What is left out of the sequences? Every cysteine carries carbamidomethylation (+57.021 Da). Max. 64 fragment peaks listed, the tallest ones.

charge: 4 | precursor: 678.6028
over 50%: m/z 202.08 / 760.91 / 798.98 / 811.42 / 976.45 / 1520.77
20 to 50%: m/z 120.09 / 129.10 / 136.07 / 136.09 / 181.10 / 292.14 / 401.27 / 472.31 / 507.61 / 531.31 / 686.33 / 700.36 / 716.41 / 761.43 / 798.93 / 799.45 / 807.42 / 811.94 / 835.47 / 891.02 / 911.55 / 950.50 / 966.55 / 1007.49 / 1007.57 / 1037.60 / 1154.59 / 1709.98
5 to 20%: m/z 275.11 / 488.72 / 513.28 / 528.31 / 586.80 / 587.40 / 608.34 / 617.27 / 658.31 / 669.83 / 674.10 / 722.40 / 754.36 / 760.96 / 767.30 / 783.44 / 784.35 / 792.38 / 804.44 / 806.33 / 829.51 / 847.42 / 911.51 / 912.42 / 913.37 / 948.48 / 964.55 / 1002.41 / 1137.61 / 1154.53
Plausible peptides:
- YQYGGTNFALPSINHHPGLIPSTVK (0.90)
Molecular formula: C125H187N33O35 | Matched intensity: 16% | Bond coverage: 7 of 24 | From protein: Peptidase M60 domain-containing protein (X801_06948, A0A1S8WRW9) | Observed mass: 2710.382 Da | Order taken from the database: Y1-Q2, Y3-N7, P11-H16, P17-I20, P21-K25
Assignments:
imm Y 136.07
b2-NH3 275.11
y5 531.31
p-H2O 4+ 674.10
b7-NH3 767.30
y15 2+ 798.93
y23 3+ 807.42
y17 2+ 891.02
y9 911.55
b8-H2O 913.37
y18 2+ 964.55
y16 1709.98

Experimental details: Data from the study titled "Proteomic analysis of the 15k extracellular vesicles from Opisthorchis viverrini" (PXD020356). The sample is from Opisthorchis viverrini. The study characterises the proteome of the larger extracellular vesicles (microvesicles pelleting at 15,000 g) released by the liver fluke Opisthorchis viverrini. Vesicles were split into surface-exposed peptides, luminal cargo and membrane-associated proteins, and each fraction was analysed by LC-MS/MS. The sample: material: extracellular vesicles pelleting at 15,000 g (microvesicles); extract: EV cargo (luminal) proteins. The proteins underwent trypsin digestion. Instrument = TripleTOF 6600.